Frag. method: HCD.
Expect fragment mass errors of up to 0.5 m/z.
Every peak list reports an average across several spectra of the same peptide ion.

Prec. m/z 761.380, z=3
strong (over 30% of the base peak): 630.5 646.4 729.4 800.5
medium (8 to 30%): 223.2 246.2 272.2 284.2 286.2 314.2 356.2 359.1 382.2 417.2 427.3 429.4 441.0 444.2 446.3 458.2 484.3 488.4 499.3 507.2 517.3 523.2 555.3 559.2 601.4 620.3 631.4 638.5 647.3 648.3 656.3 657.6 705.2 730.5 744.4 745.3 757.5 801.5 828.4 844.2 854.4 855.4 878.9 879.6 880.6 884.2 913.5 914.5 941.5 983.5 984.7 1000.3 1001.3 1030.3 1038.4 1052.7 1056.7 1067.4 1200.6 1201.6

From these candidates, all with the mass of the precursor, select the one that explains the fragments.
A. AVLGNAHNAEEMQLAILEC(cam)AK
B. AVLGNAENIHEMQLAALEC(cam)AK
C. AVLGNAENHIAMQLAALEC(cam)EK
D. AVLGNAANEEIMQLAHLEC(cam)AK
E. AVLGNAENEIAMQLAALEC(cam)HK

It's D: AVLGNAANEEIMQLAHLEC(cam)AK.

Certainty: 99%
Fragment assignments: y18++ at 1000.3, y16++ at 914.5, y6+ at 757.5, y7+ at 828.4, y10+ at 1200.6, b3+ at 284.2, y8+ at 941.5, y5+ at 620.3, y11++ at 657.6, a5+ at 427.3, y4+ at 507.2, y15++ at 878.9, y10+ 13C at 1201.6, y19++ at 1056.7